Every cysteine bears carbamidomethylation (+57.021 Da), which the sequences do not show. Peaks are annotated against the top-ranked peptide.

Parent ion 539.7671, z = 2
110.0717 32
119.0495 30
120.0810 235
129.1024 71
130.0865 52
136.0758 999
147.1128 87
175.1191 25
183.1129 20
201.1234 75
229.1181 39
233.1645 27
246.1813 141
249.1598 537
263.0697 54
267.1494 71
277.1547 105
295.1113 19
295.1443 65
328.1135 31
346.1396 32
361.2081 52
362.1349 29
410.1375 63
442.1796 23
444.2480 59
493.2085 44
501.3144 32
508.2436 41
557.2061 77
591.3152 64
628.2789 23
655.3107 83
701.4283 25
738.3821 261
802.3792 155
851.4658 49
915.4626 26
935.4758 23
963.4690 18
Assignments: imm. F (120.0810) | y1-H2O (129.1024) | y1-NH3 (130.0865) | imm. Y (136.0758) | y1 (147.1128) | y2 (246.1813) | a2 (249.1598) | internal-M(+15.99)D (263.0697) | internal-FF-CO (267.1494) | b2 (277.1547) | internal-FM(+15.99) (295.1113) | internal-FF (295.1443) | y3 (361.2081) | internal-M(+15.99)DV (362.1349) | internal-FM(+15.99)D (410.1375) | internal-FFM(+15.99) (442.1796) | y4-CH4SO (444.2480) | y4 (508.2436) | internal-FFM(+15.99)D (557.2061) | y5-CH4SO (591.3152) | y5 (655.3107) | y6-CH4SO (738.3821) | y6 (802.3792) | y7-CH4SO (851.4658) | y7 (915.4626)
Ranked matches:
#1 YLFFM(+15.99)DVK (confidence 99%)
PTMs: oxidation on M5; Molecular formula: C53H75N9O13S; Precursor error: -0.8 ppm; Explained intensity: 88%; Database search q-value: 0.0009; Measured neutral mass: 1077.520 Da

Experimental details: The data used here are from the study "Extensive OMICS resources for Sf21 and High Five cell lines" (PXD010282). The study covers Spodoptera frugiperda and Trichoplusia ni. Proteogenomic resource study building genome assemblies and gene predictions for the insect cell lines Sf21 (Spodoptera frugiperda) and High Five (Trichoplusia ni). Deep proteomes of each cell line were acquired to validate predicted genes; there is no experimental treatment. Experimental condition: strain: Sf21; material: cells; extract: tryptic peptides, high pH reversed-phase prefractionated; method: MaxQuant Andromeda peak list, HCD FTMS. The protease used was trypsin. Fragment m/z values are singly charged equivalents where a charge could be assigned, and as recorded otherwise.